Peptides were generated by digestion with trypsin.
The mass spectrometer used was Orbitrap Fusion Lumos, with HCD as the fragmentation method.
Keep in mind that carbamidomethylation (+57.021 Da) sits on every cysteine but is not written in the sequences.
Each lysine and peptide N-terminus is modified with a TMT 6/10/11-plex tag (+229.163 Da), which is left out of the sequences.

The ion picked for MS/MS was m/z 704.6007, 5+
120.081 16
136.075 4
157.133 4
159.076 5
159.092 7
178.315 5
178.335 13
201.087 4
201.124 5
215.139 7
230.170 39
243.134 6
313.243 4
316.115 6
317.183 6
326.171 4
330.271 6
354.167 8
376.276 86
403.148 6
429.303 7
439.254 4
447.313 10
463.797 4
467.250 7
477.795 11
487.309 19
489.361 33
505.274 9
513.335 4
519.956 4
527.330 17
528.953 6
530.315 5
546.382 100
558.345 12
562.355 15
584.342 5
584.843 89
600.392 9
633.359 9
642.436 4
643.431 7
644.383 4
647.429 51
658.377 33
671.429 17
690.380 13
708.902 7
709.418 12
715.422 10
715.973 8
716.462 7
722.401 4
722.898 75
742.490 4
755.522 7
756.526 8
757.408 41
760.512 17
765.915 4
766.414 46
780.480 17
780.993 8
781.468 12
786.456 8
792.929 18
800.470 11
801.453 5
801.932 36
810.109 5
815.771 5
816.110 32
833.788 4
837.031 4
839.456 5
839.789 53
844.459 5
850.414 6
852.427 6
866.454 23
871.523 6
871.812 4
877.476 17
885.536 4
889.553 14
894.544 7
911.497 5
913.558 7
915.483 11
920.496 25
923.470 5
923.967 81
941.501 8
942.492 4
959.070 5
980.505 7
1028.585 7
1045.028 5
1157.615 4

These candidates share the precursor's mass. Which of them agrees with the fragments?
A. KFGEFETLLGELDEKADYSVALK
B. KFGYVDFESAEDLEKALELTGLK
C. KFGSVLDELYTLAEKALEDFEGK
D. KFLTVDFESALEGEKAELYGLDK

Chosen: B (KFGYVDFESAEDLEKALELTGLK).

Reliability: 0.99
Ion assignments: 376.276 y1, 489.361 y2, 546.382 y3, 647.429 y4, 760.512 y5, 889.553 y6, 715.973 y9++, 837.031 y11++, 894.544 y12++, 959.070 y13++, 477.795 b4++, 527.330 b5++, 584.843 b6++, 658.377 b7++, 722.898 b8++, 766.414 b9++, 801.932 b10++, 866.454 b11++, 923.967 b12++, 980.505 b13++, 1045.028 b14++, 816.110 b15+++, 839.789 b16+++, 877.476 b17+++, 920.496 b18+++, 885.536 y12-H2O++, 757.408 b9-H2O++, 792.929 b10-H2O++, 159.076 int. SA, 201.087 int. AE, 215.139 int. LT, 243.134 int. LE, 316.115 int. AED, 403.148 int. SAED, 429.303 int. KA, 487.309 int. EK, 558.345 int. EKA, 600.392 int. LEK, 671.429 int. LEKA, 715.422 int. DLEK, 120.081 imm F, 136.075 imm Y, 230.170 whole tag